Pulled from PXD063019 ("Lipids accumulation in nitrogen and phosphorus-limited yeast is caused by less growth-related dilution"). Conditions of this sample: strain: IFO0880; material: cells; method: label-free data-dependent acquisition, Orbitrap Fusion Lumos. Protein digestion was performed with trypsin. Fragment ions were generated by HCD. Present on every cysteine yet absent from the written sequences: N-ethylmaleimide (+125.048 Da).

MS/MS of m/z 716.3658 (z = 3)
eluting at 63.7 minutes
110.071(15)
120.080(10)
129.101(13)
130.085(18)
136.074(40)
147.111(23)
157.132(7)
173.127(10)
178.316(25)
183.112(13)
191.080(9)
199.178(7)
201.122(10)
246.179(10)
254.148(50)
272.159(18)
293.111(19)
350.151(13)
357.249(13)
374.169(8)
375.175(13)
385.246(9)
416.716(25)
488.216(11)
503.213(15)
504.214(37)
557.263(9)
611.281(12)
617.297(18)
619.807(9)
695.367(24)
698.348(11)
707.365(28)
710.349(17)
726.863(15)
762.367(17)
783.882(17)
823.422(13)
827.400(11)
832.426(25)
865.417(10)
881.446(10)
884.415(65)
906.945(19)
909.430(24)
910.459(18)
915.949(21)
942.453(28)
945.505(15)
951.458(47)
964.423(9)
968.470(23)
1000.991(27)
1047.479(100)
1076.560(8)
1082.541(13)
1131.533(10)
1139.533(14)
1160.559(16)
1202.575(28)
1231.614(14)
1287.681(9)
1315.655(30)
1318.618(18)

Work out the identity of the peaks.
- y1 +K, 147.111
- y2 +V, 246.179
- y6, 695.367
- y7 +H, 832.426
- y7++, 416.716
- y8 +L, 945.505
- b9, 881.446
- b10 +S, 968.470
- b11 +Y, 1131.533
- b12 +A, 1202.575
- b13 +L, 1315.655
- b14++ +H, 726.863
- b15++ +N, 783.882
- b16++ +Y, 865.417
- b17++ +T, 915.949
- b18++ +A, 951.458
- b19++ +V, 1000.991
- y1-H2O, 129.101
- y1-NH3, 130.085
- y4-NH3++, 201.122
- b11-H2O++, 557.263
- b17-H2O++, 906.945
- b18-H2O++, 942.453
- prec-H2O+++, 710.349
- internal TAV-H2O, 254.148
- internal TAV, 272.159
- imm(H), 110.071
- imm(Y), 136.074

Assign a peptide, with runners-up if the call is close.
(pyro)-QSGIGRELGSYALHNYTAVK [firm]

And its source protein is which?
Aldehyde dehydrogenase (Rt10032_c03g1479, A0A511KAU6, Rhodotorula toruloides), residues 472 to 491; it is shared, with other genes numbering 1.

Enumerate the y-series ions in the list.
y1, y2, y6, y7 and y8.

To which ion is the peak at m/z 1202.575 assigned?
The ion b12 gives the peak at m/z 1202.575; it corresponds to the first 12 residues (QSGIGRELGSYA), charge 1+.